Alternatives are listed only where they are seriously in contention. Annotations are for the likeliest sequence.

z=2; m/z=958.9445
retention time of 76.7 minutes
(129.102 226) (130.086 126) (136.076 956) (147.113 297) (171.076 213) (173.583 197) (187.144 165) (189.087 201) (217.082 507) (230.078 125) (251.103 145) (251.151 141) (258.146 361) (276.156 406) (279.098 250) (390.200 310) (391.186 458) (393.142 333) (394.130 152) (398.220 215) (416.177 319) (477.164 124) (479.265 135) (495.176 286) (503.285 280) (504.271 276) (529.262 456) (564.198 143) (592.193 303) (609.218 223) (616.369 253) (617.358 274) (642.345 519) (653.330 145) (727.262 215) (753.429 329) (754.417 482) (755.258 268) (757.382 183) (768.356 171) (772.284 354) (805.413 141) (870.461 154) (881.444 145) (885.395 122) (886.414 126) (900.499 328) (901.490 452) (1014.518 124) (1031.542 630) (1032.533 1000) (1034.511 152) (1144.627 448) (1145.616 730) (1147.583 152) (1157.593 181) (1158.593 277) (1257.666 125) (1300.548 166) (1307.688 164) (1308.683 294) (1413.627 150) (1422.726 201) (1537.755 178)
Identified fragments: y1-H2O (129.102), y1-NH3 (130.086), imm Y (136.076), y1 (147.113), a2 (189.087), b2 (217.082), int(DN) (230.078), int(DY-CO) (251.103), int(HL) (251.151), y2-H2O (258.146), y2 (276.156), int(DY) (279.098), y3 (391.186), int(YDN) (393.142), int(DYD) (394.130), int(FHL) (398.220), int(MFH) (416.177), b4-H2O (477.164), int(HLIN(+0.98)) (479.265), b4 (495.176), y4 (504.271), int(IMFH) (529.262), b5-NH3 (592.193), b5 (609.218), y5 (617.358), y6 (754.417), b6-NH3 (755.258), b6 (772.284), y7 (901.490), y8-H2O (1014.518), y8 (1032.533), y9 (1145.616), b10 (1300.548), y10 (1308.683), b11 (1413.627), y11 (1422.726), y12 (1537.755)
Rank 1: TDYDNYIMFHLIN(+0.98)EK [90%]
Chemical formula: C87H125N19O28S | Monoisotopic mass: 1915.8662 Da | Precursor mass error: +4.3 ppm | Bond coverage: 13 of 14 | From protein: Major urinary protein 4 (Mup4, P11590) | Organism: Mus musculus | Neutral mass: 1915.874 Da | Order not shown by the fragments: T1-D2

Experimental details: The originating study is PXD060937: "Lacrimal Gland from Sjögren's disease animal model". Sample species: Mus musculus. The study compares the lacrimal gland proteome of a mouse model of Sjögren's disease and aqueous-deficient dry eye with wild-type control mice. Lacrimal glands from 38-week-old male NOD-derived NOR/LtJ mice and age- and sex-matched BALB/c controls were analysed by label-free quantitative proteomics. Experimental condition: material: lacrimal gland; strain: NOR/LtJ (NOD-derived); health: Sjögren's disease model (dry eye); time: 38 weeks of age; extract: urea lysate, S-Trap tryptic digest. Digestion protease: trypsin. Setup: Orbitrap Fusion ETD, HCD.